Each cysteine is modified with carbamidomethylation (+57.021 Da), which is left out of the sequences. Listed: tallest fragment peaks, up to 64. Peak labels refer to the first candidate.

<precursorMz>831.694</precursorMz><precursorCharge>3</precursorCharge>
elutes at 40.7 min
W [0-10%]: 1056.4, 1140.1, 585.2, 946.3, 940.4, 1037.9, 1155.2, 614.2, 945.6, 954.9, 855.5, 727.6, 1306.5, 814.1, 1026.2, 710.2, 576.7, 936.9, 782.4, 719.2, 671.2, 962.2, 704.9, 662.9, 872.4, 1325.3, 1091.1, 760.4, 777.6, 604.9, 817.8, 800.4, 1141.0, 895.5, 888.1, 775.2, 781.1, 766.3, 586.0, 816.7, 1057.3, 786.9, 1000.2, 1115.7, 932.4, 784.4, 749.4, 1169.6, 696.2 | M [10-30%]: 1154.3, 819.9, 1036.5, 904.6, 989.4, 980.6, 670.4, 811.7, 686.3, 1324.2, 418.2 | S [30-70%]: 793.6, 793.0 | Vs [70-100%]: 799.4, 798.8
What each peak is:
| m/z | ion |
|---|---|
| 418.2 | y_4+ |
| 585.2 | y_5+ |
| 586.0 | y_5+ isotope |
| 670.4 | b_13++ or y_13-H3PO4++ |
| 686.3 | b_6+ or y_6+ |
| 704.9 | b_14-H3PO4++ |
| 719.2 | y_13++ |
| 749.4 | y_15-H3PO4++ |
| 766.3 | b_7-NH3+ |
| 799.4 | parent-H3PO4+++ |
| 811.7 | b_15++ |
| 872.4 | y_8+ |
| 904.6 | b_17++ or y_17++ |
| 954.9 | b_18++ |
| 989.4 | b_19-H3PO4++ |
| 1037.9 | b_20-H3PO4++ |
| 1056.4 | b_10+ or y_10-H3PO4+ |
| 1091.1 | y_21-H3PO4++ |
| 1140.1 | y_21++ |
| 1154.3 | y_10+ |
| 1155.2 | y_10+ isotope |
| 1169.6 | b_11+ |
Best hit: ITVEKDPDSALGIS[+79.9663]DGETS[+79.9663]PSSK [80%]; or ITVEKDPDSALGISDGET[+79.9663]S[+79.9663]PSSK [5%]
Taxon: Mus musculus

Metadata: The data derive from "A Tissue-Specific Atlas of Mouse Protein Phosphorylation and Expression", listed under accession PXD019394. Biological source: Mus musculus. Recorded for this sample: run type: fraction series; material: testis; extract: phosphopeptides, SCX-IMAC enrichment; fraction: 5. Proteins were subjected to digestion with trypsin. The instrument was LTQ Orbitrap, and the fragmentation method was CID. MS2 resolution: low (0.5 m/z tolerance).